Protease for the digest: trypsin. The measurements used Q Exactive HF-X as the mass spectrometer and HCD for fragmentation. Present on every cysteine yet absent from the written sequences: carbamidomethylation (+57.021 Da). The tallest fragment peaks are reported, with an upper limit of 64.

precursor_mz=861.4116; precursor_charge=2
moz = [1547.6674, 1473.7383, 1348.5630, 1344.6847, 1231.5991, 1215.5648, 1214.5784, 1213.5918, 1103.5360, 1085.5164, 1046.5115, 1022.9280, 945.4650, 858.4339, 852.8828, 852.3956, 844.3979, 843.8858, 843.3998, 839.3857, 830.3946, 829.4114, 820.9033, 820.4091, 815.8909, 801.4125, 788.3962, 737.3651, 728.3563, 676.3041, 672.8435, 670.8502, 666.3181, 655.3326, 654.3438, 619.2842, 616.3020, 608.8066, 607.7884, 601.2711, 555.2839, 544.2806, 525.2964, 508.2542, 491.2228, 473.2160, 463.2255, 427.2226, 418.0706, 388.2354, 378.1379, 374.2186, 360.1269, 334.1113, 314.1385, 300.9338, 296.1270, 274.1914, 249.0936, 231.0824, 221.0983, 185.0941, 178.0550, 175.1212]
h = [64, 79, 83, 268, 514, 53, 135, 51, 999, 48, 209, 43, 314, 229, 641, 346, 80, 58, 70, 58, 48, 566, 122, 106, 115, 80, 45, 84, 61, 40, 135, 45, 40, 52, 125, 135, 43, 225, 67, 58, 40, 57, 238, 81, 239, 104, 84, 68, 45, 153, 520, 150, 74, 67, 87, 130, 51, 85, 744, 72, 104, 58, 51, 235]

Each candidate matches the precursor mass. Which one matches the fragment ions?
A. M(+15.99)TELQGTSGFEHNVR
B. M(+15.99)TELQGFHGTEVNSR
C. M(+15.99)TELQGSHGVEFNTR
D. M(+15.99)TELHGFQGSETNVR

(A)

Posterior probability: 0.99
Fragment matches: 1103.54 = y10 | 249.09 = b2 | 829.41 = parent-64^2 | 378.14 = b3 | 1231.60 = y11 | 945.47 = y8 | 1344.68 = y12 | 491.22 = b4 | 525.30 = y4 | 175.12 = y1 | 858.43 = y7 | 1046.51 = y9 | 388.24 = y3 | 1214.58 = y11-17 | 619.28 = b5 | 672.84 = y12^2 | 654.34 = y5 | 221.10 = a2 | 473.22 = b4-18 | 314.14 = b3-64 | 274.19 = y2 | 463.23 = a4 | 737.37 = y13^2 | 801.41 = y6 | 1473.74 = y13 | 360.13 = b3-18 | 231.08 = b2-18 | 427.22 = b4-64 | 607.79 = y11-17^2 | 728.36 = y13-18^2 | 185.09 = b2-64 | 601.27 = b5-18 | 1213.59 = y11-18 | 1085.52 = y10-18 | 616.30 = y11^2 | 555.28 = b5-64 | 676.30 = b6